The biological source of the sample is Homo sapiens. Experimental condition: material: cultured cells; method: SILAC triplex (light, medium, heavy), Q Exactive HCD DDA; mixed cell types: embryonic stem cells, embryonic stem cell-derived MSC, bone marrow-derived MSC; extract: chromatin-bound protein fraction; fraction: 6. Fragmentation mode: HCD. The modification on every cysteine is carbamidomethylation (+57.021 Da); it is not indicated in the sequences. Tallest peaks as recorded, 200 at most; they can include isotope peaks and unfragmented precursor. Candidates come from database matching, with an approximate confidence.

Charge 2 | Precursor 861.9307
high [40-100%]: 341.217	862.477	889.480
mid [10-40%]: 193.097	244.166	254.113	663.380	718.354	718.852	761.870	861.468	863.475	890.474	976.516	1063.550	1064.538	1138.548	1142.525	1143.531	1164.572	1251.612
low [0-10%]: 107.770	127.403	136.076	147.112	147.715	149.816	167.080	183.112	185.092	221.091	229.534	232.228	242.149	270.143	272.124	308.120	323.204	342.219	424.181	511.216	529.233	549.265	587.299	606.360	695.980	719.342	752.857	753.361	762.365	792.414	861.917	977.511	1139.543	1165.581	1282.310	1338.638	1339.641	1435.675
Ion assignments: 147.112 [y(1)] | 167.080 [SP-H2O internal] | 183.112 [b(2)-H2O] | 185.092 [SP internal] | 244.166 [y(2)] | 254.113 [SSP-H2O internal] | 270.143 [b(3)-H2O] | 272.124 [SSP internal] | 323.204 [y(3)-H2O] | 341.217 [y(3)] | 342.219 [y(3) 13C] | 549.265 [PEGPPA internal] | 606.360 [y(6)] | 663.380 [y(7)] | 718.354 [y(15)(2+)] | 718.852 [y(15)(2+) 13C] | 752.857 [y(16)-H2O(2+)] | 753.361 [y(16)-NH3(2+)] | 761.870 [y(16)(2+)] | 762.365 [y(16)(2+) 13C] | 792.414 [y(8)] | 889.480 [y(9)] | 976.516 [y(10)] | 977.511 [y(10) 13C] | 1063.550 [y(11)] | 1164.572 [y(12)] | 1165.581 [y(12) 13C] | 1251.612 [y(13)] | 1338.638 [y(14)] | 1339.641 [y(14) 13C] | 1435.675 [y(15)]
Ranked matches:
1. LSSPSSTSSPEGPPAPPK (0.99)
Formula: C74H119N19O28
Calculated monoisotopic mass: 1721.8472 Da
Bonds covered: 14 of 17
Protein: Chromatin assembly factor 1 subunit A (CHAF1A, Q13111)
Position in protein: 287-304
Measured neutral mass: 1721.847 Da
Stretches of unproven order: L1-S2, P13-A15